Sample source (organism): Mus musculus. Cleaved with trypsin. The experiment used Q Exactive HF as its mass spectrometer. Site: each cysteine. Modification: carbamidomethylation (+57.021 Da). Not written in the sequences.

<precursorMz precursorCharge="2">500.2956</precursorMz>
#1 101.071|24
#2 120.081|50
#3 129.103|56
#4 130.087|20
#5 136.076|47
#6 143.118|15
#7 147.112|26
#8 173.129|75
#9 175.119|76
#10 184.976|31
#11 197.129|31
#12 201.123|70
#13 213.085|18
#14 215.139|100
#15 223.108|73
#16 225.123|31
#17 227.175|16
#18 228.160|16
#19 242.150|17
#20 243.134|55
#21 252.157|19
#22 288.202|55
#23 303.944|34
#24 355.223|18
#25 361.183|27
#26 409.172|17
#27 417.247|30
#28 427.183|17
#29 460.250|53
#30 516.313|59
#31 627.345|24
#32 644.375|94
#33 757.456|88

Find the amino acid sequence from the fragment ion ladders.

The precursor's neutral mass is 998.577 Da, given m/z 500.2956 and charge 2+.

The y-ion series, read from the C-terminus, with a start of 19.018 (water plus a proton):
y1 175.119: +156.101 = R
y2 288.202: +113.083 = L/I
y3 417.247: +129.045 = E
y4 516.313: +99.066 = V
y5 644.375: +128.062 = Q
y6 757.456: +113.081 = L/I
Last y ion to whole peptide (MH+): 242.13 = possibly E + L/I, or K + N (order not shown)

Together the steps give <242.13>LQVELR, with each open stretch written as its mass. Mass does not tell L from I, so L stands for either.

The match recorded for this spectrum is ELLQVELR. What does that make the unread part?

242.13 Da is EL, whose residues add up to 242.127.
The whole peptide comes to 998.576 Da, against 998.577 measured.

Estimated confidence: secure
Ion assignments:
* 175.119 = y1
* 288.202 = y2
* 417.247 = y3
* 516.313 = y4
* 644.375 = y5
* 757.456 = y6
* 243.134 = b2
* 627.345 = y5-NH3
* 225.123 = b2-H2O
* 215.139 = a2
* 227.175 = LL internal
* 242.150 = LQ internal
* 101.071 = Q immonium